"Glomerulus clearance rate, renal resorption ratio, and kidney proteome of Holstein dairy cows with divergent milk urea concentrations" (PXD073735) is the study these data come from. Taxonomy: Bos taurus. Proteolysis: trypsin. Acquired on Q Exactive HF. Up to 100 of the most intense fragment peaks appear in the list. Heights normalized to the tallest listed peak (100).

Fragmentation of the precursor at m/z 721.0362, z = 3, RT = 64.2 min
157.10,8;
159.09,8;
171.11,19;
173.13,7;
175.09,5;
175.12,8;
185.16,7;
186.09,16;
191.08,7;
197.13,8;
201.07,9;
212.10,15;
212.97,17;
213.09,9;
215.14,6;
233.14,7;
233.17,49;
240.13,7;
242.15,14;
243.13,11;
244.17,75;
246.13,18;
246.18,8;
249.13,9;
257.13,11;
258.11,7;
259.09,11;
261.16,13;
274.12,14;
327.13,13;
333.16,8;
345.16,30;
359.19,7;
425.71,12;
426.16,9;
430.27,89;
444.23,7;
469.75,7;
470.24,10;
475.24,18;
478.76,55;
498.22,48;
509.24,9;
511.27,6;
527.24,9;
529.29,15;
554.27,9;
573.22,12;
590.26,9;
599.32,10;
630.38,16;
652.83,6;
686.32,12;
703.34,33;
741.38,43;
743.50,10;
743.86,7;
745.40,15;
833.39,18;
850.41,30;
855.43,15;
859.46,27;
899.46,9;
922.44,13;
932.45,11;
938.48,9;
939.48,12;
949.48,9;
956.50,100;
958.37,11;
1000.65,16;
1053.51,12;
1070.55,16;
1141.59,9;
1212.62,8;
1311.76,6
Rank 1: FIQENAFVAANPNDSLPSVK
Conf.: very strong
PTMs: none; Monoisotopic mass: 2160.0851 Da; Error: +0.8 ppm; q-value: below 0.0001; Protein: Uridine 5'-monophosphate synthase (UMPS, P31754); Location: 200-219; Precursor neutral mass: 2160.087 Da; Order not shown by the fragments: F1-I2, Q3-A6, S15-L16, P17-S18, V19-K20
Ion assignments:
246.18,y2
430.27,y4
630.38,y6
745.40,y7
859.46,y8
956.50,y9
478.76,y9^2
1070.55,y10
1141.59,y11
1212.62,y12
261.16,b2
703.34,b6
850.41,b7
949.48,b8
938.48,y9-H2O
939.48,y9-NH3
469.75,y9-H2O^2
470.24,y9-NH3^2
1053.51,y10-NH3
686.32,b6-NH3
833.39,b7-NH3
932.45,b8-NH3
233.17,a2
171.11,VA internal
186.09,NA internal
212.10,NP internal
242.15,IQ internal
257.13,AAN internal
258.11,QE internal
327.13,PND internal
527.24,PNDSL internal